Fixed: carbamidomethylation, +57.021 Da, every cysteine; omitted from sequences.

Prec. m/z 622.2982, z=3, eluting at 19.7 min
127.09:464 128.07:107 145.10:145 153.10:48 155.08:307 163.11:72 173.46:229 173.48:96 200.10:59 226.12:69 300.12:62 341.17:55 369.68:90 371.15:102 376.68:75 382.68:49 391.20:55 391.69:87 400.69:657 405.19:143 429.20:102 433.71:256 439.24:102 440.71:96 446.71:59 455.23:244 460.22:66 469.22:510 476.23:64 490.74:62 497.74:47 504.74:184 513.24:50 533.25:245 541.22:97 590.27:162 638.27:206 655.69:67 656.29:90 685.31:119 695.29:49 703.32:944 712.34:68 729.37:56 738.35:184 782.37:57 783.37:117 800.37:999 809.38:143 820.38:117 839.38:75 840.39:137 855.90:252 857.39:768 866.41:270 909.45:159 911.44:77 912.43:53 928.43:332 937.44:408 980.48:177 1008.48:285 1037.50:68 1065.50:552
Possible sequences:
- GPAGRP(+15.99)GEAGAAGPP(+15.99)GP(+15.99)SGEK [70%]
Peak labels: 800.37 y8, 703.32 y7, 857.39 y9, 400.69 y8++, 1065.50 b13, 469.22 b11++, 127.09 a2, 937.44 b11, 928.43 y10, 155.08 b2, 1008.48 b12, 866.41 b10, 433.71 b10++, 855.90 y19++, 533.25 y5, 504.74 b12++, 738.35 b8, 980.48 a12, 590.27 y6, 909.45 a11, 809.38 b9, 405.19 b9++, 685.31 y7-H2O, 820.38 y18++, 429.20 y9++, 439.24 b5, 371.15 int. P(+15.99)GEA, 369.68 b8++, 391.69 y8-H2O++, 839.38 y9-H2O, 226.12 b3, 1037.50 a13, 460.22 b11-H2O++, 300.12 int. P(+15.99)GE, 200.10 int. AGA, 782.37 y8-H2O

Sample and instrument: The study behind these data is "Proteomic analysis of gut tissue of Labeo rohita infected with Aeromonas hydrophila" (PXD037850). Source species: Labeo rohita. Sample details: material: intestine tissue; treatment: vehicle (PBS injection); time: 48 hours post infection. The protease here was trypsin. The instrument was Orbitrap Fusion, and the fragmentation method was HCD.